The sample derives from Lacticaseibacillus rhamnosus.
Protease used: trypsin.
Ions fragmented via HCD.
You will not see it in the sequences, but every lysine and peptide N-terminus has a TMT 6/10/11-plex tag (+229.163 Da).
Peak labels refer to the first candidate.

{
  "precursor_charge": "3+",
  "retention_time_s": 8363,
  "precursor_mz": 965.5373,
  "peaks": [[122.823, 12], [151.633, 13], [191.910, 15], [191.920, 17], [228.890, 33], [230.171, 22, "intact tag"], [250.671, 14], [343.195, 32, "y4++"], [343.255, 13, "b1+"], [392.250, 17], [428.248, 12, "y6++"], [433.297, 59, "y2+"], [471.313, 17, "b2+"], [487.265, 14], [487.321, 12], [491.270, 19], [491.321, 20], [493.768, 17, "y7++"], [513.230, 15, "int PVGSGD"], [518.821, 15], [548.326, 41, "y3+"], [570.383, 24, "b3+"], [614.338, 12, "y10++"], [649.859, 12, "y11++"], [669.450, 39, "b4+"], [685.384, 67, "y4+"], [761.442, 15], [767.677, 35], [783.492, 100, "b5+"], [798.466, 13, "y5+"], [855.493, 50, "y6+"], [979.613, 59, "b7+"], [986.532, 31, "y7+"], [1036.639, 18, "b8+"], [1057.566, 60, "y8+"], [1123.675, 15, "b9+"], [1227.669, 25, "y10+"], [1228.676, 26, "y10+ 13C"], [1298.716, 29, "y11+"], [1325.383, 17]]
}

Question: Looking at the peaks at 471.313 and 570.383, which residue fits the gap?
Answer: The residue mass of valine (V) is 99.068, which matches the gap of 99.070.

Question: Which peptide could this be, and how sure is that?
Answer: IQVVNPVGSGDSTLAGLAMGIHDGK
Confidence: very strong, 99%

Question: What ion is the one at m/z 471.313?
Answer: m/z 471.313 is identified as b2+, representing the first 2 residues (IQ), charge 1+.

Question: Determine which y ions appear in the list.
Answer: y2, y3, y4, y5, y6, y7, y8, y10 and y11.

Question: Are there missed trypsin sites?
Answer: Zero.